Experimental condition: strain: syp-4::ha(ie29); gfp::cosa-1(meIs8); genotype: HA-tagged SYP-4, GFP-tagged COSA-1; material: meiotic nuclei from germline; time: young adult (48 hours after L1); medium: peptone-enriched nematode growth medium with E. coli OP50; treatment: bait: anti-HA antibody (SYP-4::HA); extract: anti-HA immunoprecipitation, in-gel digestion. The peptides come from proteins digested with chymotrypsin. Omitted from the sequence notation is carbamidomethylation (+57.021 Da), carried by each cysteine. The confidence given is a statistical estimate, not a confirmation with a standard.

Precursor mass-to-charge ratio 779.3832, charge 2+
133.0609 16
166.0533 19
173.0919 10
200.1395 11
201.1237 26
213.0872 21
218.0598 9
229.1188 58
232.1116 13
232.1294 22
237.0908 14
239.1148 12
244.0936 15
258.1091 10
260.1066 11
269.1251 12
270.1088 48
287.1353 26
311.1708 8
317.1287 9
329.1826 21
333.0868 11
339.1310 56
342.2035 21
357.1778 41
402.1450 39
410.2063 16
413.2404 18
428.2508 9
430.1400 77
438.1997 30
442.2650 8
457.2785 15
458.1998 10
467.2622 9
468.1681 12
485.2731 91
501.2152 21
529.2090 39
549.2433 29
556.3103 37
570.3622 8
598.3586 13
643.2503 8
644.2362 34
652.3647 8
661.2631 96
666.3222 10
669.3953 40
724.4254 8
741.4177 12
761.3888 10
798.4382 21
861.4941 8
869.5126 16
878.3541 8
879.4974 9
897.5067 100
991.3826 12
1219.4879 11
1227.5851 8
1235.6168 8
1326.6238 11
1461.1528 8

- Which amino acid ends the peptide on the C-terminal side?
  Asparagine, written N.

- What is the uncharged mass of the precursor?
  Multiplying (m/z − 1.00728) by 2 gives a neutral mass of 1556.752 Da.

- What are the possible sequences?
  VELAKEAGVPDGCVN
How sure: very high, 99%

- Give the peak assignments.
  133.0609 is y1; 201.1237 is a2; 229.1188 is b2; 232.1294 is y2; 258.1091 is internal-EAG; 270.1088 is internal-PDG; 311.1708 is internal-AKE-H2O; 317.1287 is internal-GCV; 329.1826 is internal-AKE; 333.0868 is internal-DGC; 342.2035 is b3; 357.1778 is internal-EAGV; 413.2404 is b4; 430.1400 is internal-PDGC; 442.2650 is internal-ELAK; 529.2090 is internal-PDGCV; 643.2503 is y6-H2O; 644.2362 is y6-NH3; 652.3647 is b6-H2O; 661.2631 is y6; 741.4177 is b7; 798.4382 is b8; 869.5126 is a9; 879.4974 is b9-H2O; 897.5067 is b9

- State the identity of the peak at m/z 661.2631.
  At m/z 661.2631 the ion is y6, which denotes the last 6 residues (PDGCVN), charge 1+.

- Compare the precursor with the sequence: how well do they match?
  Error in ppm: +0.9 (calculated m/z 779.3825).

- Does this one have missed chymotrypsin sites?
  missed=1; after L3.